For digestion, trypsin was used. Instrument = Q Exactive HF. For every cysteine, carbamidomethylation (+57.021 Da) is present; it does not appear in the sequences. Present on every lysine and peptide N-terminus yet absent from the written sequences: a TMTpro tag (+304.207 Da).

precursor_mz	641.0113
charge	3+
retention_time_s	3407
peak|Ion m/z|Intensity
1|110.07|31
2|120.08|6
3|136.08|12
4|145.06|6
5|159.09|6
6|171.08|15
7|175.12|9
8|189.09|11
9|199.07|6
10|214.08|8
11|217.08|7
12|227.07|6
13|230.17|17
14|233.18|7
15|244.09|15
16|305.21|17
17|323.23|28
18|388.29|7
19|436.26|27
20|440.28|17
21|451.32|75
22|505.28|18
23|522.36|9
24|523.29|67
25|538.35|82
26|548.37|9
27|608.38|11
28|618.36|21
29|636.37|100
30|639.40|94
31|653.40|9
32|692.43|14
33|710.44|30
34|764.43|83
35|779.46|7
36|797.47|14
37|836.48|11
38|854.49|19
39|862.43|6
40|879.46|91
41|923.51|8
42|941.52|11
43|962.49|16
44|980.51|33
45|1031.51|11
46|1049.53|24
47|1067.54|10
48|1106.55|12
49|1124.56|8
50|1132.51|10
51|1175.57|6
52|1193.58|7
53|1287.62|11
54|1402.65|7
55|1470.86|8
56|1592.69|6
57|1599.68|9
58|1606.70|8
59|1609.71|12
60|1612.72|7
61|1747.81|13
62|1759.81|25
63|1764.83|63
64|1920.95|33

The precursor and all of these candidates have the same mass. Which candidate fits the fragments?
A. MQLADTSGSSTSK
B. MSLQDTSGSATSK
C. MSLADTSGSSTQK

B; MSLQDTSGSATSK. Looking at matched b and y ions, we get 4 for A, 15 for B and 6 for C.

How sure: 0.99
Fragment annotation:
mz,ion
145.06,int. SG
171.08,int. TS-H2O
189.09,int. TS
199.07,int. DT-H2O
217.08,int. DT
244.09,int. QD
305.21,tag ion
436.26,b1
451.32,y1
505.28,b2-H2O
523.29,b2
538.35,y2
608.38,a3
618.36,b3-H2O
636.37,b3
639.40,y3
692.43,y4-H2O
710.44,y4
764.43,b4
779.46,y5-H2O
797.47,y5
836.48,y6-H2O
854.49,y6
862.43,b5-NH3
879.46,b5
923.51,y7-H2O
941.52,y7
962.49,b6-H2O
980.51,b6
1049.53,b7-H2O
1067.54,b7
1106.55,b8-H2O
1124.56,b8
1193.58,b9-H2O